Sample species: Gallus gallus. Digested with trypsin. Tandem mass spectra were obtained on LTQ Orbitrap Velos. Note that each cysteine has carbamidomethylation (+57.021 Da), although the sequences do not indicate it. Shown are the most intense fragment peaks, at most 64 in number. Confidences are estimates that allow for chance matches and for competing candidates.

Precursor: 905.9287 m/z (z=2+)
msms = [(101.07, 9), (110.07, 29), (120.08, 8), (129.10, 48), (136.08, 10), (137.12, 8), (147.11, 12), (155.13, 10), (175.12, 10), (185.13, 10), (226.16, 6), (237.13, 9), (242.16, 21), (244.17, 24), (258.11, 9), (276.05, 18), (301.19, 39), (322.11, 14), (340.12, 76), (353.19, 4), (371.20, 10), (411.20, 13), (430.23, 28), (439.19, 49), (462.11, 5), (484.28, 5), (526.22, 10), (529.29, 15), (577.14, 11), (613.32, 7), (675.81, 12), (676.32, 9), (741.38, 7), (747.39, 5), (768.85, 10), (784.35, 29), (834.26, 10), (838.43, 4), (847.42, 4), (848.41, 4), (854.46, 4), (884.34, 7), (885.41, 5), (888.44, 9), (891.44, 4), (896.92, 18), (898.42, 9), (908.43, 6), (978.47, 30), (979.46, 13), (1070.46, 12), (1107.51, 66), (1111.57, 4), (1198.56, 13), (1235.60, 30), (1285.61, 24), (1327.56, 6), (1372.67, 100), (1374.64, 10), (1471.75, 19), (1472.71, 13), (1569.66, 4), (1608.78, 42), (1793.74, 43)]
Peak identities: y1 = 155.13 | y2 = 242.16 | y3 = 371.20 | y4 = 484.28 | y5 = 613.32 | y6 = 741.38 | y7 = 854.46 | y9 = 1111.57 | y11 = 1285.61 | y12 = 1372.67 | y13 = 1471.75 | y14 = 1608.78 | y15^2+ = 848.41 | b3 = 340.12 | b4 = 439.19 | b5 = 526.22 | b10 = 1070.46 | b12 = 1327.56 | y1-18 = 137.12 | y3-18 = 353.19 | b3-18 = 322.11 | a4 = 411.20 | p-18^2+ = 896.92 | internal HV = 237.13 | internal EQ = 258.11 | imm. Q = 101.07 | imm. H = 110.07
Likeliest peptide: DSHVSSSEQLQELESK[+8.0142] - 0.99
Mods: a heavy SILAC label on K16
Formula: C67[13C]6H119N19[15N]2O32
Theoretical neutral mass: 1809.8472 Da
Precursor mass error: -2.4 ppm
Share of listed intensity explained: 47%
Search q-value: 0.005
Protein match: Cytoskeleton associated protein 2 (CKAP2, A0A8V0XFY2)
Neutral mass: 1809.843 Da
Residues whose order the peaks leave open: E8-Q9